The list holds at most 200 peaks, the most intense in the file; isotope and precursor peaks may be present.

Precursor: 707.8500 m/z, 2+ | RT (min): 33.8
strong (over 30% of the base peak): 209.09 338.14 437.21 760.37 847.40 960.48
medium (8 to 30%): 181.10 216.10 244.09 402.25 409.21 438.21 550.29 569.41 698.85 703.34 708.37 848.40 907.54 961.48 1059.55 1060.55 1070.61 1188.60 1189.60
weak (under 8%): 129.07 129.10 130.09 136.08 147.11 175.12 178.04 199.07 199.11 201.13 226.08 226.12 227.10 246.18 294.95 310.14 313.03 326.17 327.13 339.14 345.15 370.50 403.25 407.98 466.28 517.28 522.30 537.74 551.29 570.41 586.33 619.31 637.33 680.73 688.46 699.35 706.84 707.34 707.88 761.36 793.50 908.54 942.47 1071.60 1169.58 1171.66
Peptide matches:
* (ac)-SPEVLSGGEDGAVR (confidence 0.99)
Mods: acetylation on the N-terminus | Chemical formula: C58H95N17O24 | Error: +8.4 ppm | Explained intensity: 77% | Backbone bonds with an ion: 9 of 13 | Protein's organism: Homo sapiens | Observed mass: 1413.685 Da | Residues whose order the peaks leave open: S1-P2, G8-E9, G11-V13
Matched peaks: 175.12: y1; 402.25: y4; 517.28: y5; 703.34: y7; 760.37: y8; 847.40: y9; 960.48: y10; 1059.55: y11; 1188.60: y12; 227.10: b2; 942.47: y10-H2O; 209.09: b2-H2O; 338.14: b3-H2O; 437.21: b4-H2O; 550.29: b5-H2O; 637.33: b6-H2O; 199.11: a2; 698.85: prec-H2O++; 129.07: internal GA; 201.13: internal LS; 226.08: internal GGE-H2O; 244.09: internal GGE; 326.17: internal PEV; 339.14: b3-H2O 13C; 403.25: y4 13C; 438.21: b4-H2O 13C; 551.29: b5-H2O 13C; 699.35: prec-H2O++ 13C; 761.36: y8 13C; 848.40: y9 13C; 961.48: y10 13C; 1060.55: y11 13C; 1189.60: y12 13C

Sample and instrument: Taxonomy: Homo sapiens. Proteolysis: trypsin. Fragmentation method: HCD.